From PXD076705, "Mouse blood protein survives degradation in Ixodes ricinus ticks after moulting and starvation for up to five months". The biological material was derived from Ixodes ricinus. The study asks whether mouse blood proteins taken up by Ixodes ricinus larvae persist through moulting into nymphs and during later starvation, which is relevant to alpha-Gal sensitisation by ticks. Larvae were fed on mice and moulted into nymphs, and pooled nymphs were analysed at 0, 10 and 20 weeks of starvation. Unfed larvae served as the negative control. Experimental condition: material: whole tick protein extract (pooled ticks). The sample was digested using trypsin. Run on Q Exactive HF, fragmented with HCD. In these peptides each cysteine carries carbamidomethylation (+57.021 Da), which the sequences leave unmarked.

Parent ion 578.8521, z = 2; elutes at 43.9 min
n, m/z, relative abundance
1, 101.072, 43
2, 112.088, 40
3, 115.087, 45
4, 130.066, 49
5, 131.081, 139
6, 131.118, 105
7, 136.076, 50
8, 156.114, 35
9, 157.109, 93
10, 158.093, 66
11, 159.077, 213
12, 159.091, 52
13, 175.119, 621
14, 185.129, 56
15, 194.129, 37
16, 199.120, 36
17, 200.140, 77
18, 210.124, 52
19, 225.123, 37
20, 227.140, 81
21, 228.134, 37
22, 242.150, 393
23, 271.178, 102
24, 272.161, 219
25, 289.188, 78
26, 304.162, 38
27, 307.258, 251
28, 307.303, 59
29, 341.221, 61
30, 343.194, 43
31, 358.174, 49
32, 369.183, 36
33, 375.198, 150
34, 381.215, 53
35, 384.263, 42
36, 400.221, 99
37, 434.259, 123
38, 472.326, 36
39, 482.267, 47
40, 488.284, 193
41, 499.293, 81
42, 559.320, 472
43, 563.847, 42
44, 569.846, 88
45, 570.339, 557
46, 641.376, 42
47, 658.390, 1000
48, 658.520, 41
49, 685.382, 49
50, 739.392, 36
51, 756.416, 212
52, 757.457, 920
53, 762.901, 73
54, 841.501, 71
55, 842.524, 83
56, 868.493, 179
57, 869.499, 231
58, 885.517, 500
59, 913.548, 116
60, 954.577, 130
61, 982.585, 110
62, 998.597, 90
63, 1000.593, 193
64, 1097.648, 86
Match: RSAALWALIR
Match probability: 99%
Modifications: none
Theoretical neutral mass: 1155.6877 Da
Precursor mass error: +1.7 ppm
Intensity explained: 31%
Fragment assignments:
112.088  Imm-R-NH3
157.109  y1-H2O
158.093  y1-NH3
159.091  Imm-W
175.119  y1
271.178  y2-NH3
343.194  b6 2+
369.183  b4-NH3
384.263  y3-NH3
472.326  y4
482.267  b5-NH3
499.293  b5
569.846  precursor-H2O 2+
570.339  precursor-NH3 2+
641.376  y5-NH3
685.382  b6
739.392  b7-NH3
756.416  b7
841.501  a8
842.524  y7
869.499  b8
982.585  b9
1000.593  y9